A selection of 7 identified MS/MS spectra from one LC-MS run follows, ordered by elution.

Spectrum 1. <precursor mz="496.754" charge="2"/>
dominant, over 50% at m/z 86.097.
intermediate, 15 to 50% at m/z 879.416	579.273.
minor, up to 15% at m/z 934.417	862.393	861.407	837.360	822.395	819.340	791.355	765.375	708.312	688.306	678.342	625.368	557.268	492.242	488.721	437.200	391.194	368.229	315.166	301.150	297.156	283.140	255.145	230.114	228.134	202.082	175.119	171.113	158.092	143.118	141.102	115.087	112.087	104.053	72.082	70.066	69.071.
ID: IGGSVSTSER (confident, 99%)
Explained peaks: 72.082: imm V, 86.097: imm L/I, 112.087: imm R-NH3, 143.118: a(2), 158.092: y(1)-NH3, 171.113: b(2), 175.119: y(1), 202.082: int. GGS, 228.134: b(3), 297.156: b(4)-H2O, 301.150: int. GGSV, 315.166: b(4), 391.194: y(3), 492.242: y(4), 579.273: y(5), 678.342: y(6), 765.375: y(7), 822.395: y(8), 861.407: y(9)-H2O, 862.393: y(9)-NH3, 879.416: y(9)
Likely co-fragmented peptide: REAAEMMR [z=2] - 437.200: y(3), 557.268: b(5), 688.306: b(6), 708.312: y(6), 837.360: y(7)

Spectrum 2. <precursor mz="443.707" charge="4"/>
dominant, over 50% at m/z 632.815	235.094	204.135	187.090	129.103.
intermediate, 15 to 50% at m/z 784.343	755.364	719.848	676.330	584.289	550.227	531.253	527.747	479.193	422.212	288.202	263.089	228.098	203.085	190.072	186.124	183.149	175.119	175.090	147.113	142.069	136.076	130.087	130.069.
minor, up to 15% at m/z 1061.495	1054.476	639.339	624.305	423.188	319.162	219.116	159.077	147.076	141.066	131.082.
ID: MMASSPINRPHAC[+57.0215]DGK (confident, 99%)
Explained peaks: 129.103: y(1)-H2O, 130.087: y(1)-NH3, 131.082: int. AS-CO, 141.066: int. AS-H2O, 147.113: y(1), 159.077: int. AS, 175.090: int. MA-CO, 186.124: y(2)-H2O, 203.085: int. MA, 204.135: y(2), 235.094: a(2), 263.089: b(2), 319.162: y(3), 422.212: y(11)^3, 479.193: y(4), 527.747: y(9)^2, 550.227: y(5), 584.289: y(10)^2, 624.305: y(11)-NH3^2, 632.815: y(11)^2, 676.330: y(12)^2, 719.848: y(13)^2, 755.364: y(14)^2, 784.343: y(7)

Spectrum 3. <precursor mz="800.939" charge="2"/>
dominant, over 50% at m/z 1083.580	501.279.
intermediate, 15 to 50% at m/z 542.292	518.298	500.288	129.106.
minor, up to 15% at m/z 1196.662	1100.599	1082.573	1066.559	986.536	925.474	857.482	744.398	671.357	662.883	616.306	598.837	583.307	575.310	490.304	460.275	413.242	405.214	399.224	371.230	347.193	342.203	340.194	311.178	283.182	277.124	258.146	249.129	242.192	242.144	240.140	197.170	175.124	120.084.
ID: FEKLPELKDPTQR (confident, 99%)
Explained peaks: 258.146: int. EK, 371.230: int. EKL, 405.214: b(3), 490.304: a(4), 500.288: b(4)-H2O, 501.279: y(4), 518.298: b(4), 542.292: y(9)^2, 583.307: int. PELKD, 598.837: y(10)^2, 616.306: y(5), 662.883: y(11)^2, 744.398: b(6), 857.482: b(7), 986.536: y(8), 1066.559: y(9)-NH3, 1083.580: y(9), 1100.599: b(9), 1196.662: y(10)

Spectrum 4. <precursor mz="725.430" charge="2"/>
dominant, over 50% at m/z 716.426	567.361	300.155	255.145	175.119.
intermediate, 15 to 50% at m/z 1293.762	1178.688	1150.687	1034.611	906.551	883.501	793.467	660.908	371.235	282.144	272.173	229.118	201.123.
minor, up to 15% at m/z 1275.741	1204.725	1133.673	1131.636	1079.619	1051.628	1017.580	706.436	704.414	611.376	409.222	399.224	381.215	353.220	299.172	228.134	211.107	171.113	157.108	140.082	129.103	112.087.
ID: EVAVQLSRPVVPR (confident, 99%)
Explained peaks: 112.087: imm R-NH3, 157.108: y(1)-H2O, 171.113: int. VA, 175.119: y(1), 201.123: a(2), 211.107: b(2)-H2O, 228.134: int. VQ, 229.118: b(2), 255.145: y(2)-NH3, 272.173: y(2), 282.144: b(3)-H2O, 299.172: int. AVQ, 300.155: b(3), 381.215: b(4)-H2O, 399.224: b(4), 567.361: y(5), 611.376: y(11)^2, 660.908: y(12)^2, 706.436: y(6)-NH3, 716.426: p-H2O^2, 793.467: y(7)-NH3, 883.501: b(8), 906.551: y(8)-NH3, 1034.611: y(9)-NH3, 1051.628: y(9), 1079.619: b(10), 1133.673: y(10)-NH3, 1150.687: a(11), 1178.688: b(11), 1204.725: y(11)-NH3, 1275.741: b(12)

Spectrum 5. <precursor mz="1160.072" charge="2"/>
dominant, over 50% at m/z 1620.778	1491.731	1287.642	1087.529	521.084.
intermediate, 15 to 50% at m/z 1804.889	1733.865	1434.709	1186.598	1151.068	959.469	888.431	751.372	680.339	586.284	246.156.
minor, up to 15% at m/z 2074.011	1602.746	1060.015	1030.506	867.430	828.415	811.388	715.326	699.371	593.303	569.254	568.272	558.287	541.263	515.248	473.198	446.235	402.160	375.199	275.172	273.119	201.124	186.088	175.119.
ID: LSGQEALEGFTVGAAHASFAEAR (confident, 99%)
Explained peaks: 175.119: y(1), 186.088: int. GQ, 201.124: b(2), 246.156: y(2), 273.119: int. SGQ, 375.199: y(3), 402.160: int. SGQE, 446.235: y(4), 515.248: b(5), 558.287: a(6), 568.272: b(6)-H2O, 569.254: b(6)-NH3, 586.284: b(6), 593.303: y(5), 680.339: y(6), 699.371: b(7), 751.372: y(7), 811.388: b(8)-NH3, 828.415: b(8), 867.430: y(17)^2, 888.431: y(8), 959.469: y(9), 1030.506: y(10), 1060.015: y(21)^2, 1087.529: y(11), 1151.068: p-H2O^2, 1186.598: y(12), 1287.642: y(13), 1434.709: y(14), 1491.731: y(15), 1620.778: y(16), 1733.865: y(17), 1804.889: y(18)

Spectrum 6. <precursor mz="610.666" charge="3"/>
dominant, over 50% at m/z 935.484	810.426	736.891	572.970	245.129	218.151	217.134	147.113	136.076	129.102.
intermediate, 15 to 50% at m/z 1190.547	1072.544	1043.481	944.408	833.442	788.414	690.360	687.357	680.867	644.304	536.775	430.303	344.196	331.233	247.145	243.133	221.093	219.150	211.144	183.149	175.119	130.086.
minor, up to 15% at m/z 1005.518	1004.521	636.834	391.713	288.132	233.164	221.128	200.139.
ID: LPFVTSLHFENDVLAK (confident, 99%)
Explained peaks: 129.102: y(1)-H2O, 130.086: y(1)-NH3, 147.113: y(1), 183.149: a(2), 200.139: y(2)-H2O, 211.144: b(2), 217.134: int. PF-CO, 218.151: y(2), 219.150: int. FV-CO, 245.129: int. PF, 247.145: int. FV, 331.233: y(3), 344.196: int. PFV, 430.303: y(4), 536.775: y(9)^2, 572.970: y(15)^3, 636.834: y(11)^2, 687.357: y(12)^2, 736.891: y(13)^2, 788.414: y(7), 810.426: y(14)^2, 833.442: b(15)-H2O^2, 935.484: y(8), 1072.544: y(9)

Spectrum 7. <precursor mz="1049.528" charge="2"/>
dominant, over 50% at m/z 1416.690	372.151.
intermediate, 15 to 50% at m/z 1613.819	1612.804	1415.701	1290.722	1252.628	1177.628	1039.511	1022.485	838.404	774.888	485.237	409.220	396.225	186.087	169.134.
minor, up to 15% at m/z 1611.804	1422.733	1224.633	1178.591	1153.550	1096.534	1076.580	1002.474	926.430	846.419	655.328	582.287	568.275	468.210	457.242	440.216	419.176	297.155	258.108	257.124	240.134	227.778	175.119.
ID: PGGARDEGSVLGGVGLGSLLGDD (probable, 90%)
Explained peaks: 186.087: int. GGA, 419.176: y(4), 568.275: b(13)-H2O^2, 655.328: b(15)^2, 774.888: b(18)-H2O^2, 846.419: y(9), 926.430: b(10), 1022.485: b(11)-NH3, 1039.511: b(11), 1096.534: b(12), 1153.550: b(13), 1224.633: a(14), 1252.628: b(14), 1422.733: b(16)

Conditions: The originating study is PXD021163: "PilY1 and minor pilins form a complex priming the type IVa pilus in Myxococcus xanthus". This one is from Myxococcus xanthus DK 1622. The sample: strain: DK1622 derivative. Enzyme used for proteolysis: trypsin. Mass spectrometer used: Q Exactive.